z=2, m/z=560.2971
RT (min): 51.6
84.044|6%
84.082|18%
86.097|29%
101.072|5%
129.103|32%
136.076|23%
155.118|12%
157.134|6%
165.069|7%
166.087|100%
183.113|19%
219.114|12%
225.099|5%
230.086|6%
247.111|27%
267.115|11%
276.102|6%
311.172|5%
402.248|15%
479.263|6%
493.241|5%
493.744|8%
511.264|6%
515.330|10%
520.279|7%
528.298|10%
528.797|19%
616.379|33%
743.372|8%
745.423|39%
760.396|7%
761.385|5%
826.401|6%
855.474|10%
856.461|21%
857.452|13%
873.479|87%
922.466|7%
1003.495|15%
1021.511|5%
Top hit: VM[Oxidation]QETLRNL - 60%; else VM[Oxidation]QETIRNL - 40%
Annotation for the first candidate: 402.248 y3 +RNL | 515.330 y4 +L | 616.379 y5 +T | 745.423 y6 +E | 873.479 y7 +Q | 247.111 b2 +VM[Oxidation] | 855.474 y7-H2O | 856.461 y7-NH3 | 1003.495 y8-NH3 | 183.113 b2-CH4SO | 311.172 b3-CH4SO | 219.114 a2 | 528.298 precursor-CH4SO^2 | 276.102 int(M[Oxidation]Q) | 84.044 E-H2O immonium | 86.097 L/I immonium | 101.072 Q immonium

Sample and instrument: Taxon: Homo sapiens. Conditions of this sample: extract: MHC class I immunoprecipitated peptides. The samples were not digested with a protease. Instrument used: orbitrap.